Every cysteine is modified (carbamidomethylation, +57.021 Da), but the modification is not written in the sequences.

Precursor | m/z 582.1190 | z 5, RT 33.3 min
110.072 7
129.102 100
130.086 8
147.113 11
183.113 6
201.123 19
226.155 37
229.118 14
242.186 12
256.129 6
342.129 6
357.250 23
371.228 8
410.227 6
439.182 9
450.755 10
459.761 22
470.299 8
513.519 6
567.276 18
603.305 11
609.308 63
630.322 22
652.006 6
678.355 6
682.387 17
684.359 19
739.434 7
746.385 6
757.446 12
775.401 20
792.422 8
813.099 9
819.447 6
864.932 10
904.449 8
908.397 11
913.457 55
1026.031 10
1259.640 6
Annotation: 147.11 = y1 +K, 357.25 = y3 +PL, 682.39 = y6 +TSH, 819.45 = y7 +H, 410.23 = y7++, 459.76 = y8++ +V, 1259.64 = y11 +PED, 630.32 = y11++, 864.93 = y15++, 913.46 = y16++ +P, 609.31 = y16+++, 652.01 = y17+++ +K, 1026.03 = y18++ +P, 684.36 = y18+++, 746.39 = y20+++ +SV, 775.40 = y21+++ +S, 813.10 = y22+++ +I, 242.19 = b2 +LK, 371.23 = b3 +E, 470.30 = b4 +V, 757.45 = b7 +ISS, 129.10 = y1-H2O, 130.09 = y1-NH3, 450.76 = y8-H2O++, 904.45 = y16-H2O++, 739.43 = b7-H2O, 183.11 = IS-H2O internal, 201.12 = IS internal, 226.16 = PK internal, 229.12 = EV internal, 342.13 = PED internal, 439.18 = PPED internal, 567.28 = PPEDK internal, 110.07 = immonium H
Possible peptides:
1. LKEVISSVPKPPEDKPEDVHTSHPLK | 0.99
PTMs: none
Calculated monoisotopic mass: 2905.5549 Da
Precursor error: +1.3 ppm
Intensity explained: 93%
Species: Homo sapiens
Precursor neutral mass: 2905.559 Da
Residues whose order the peaks leave open: L1-K2, P12-K15, P16-D18, T21-H23, P24-L25

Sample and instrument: Biological source: Homo sapiens. The digest was prepared with trypsin. The spectra were recorded with HCD fragmentation.